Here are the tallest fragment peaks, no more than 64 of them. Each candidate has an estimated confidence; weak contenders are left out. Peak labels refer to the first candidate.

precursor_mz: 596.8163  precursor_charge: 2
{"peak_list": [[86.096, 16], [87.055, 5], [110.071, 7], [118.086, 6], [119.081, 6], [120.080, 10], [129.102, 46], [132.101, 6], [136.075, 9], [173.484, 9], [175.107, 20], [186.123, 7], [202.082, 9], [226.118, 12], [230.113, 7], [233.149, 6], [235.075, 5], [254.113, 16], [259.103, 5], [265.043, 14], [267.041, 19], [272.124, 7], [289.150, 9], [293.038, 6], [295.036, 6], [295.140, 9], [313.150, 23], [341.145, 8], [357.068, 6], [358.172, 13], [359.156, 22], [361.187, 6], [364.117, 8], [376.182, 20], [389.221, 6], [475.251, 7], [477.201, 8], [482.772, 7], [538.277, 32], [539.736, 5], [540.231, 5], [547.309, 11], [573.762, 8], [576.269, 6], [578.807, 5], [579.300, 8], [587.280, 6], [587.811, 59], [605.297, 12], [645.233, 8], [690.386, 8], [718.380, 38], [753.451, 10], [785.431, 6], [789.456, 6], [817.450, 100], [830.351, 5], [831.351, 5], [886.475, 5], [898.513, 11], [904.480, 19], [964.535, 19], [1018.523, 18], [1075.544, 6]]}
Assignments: 86.096: imm. L/I | 87.055: imm. N | 118.086: y1 | 175.107: y2 | 202.082: internal-SN | 235.075: internal-M(+15.99)S | 259.103: internal-SNG | 272.124: y3-NH3 | 289.150: y3 | 358.172: y4-H2O | 359.156: y4-NH3 | 364.117: internal-M(+15.99)SE | 376.182: y4 | 389.221: b3 | 475.251: y5 | 477.201: internal-LM(+15.99)SE | 538.277: b10++ | 587.280: b5-H2O | 587.811: precursor-H2O++ | 605.297: b5 | 690.386: a6 | 718.380: b6 | 753.451: b7-CH4SO | 789.456: a7 | 817.450: b7 | 886.475: b8-H2O | 904.480: b8 | 1018.523: b9 | 1075.544: b10
Interpretation: KLM(+15.99)SELVSNGV, probability 0.50; else KIM(+15.99)SELVSNGV, probability 0.50

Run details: Taxon: Homo sapiens. Experimental condition: run type: fraction series; strain: SK-N-MC expressing HLA-A*02:01; material: cells; health: Ewing sarcoma; treatment: interferon gamma; dose: 100 IU/mL; time: 24 h; extract: HLA class I peptides (bb7.2 immunoprecipitation); fraction: 9. The workflow contained no protease digestion step. Recorded with HCD fragmentation (instrument: Orbitrap Fusion).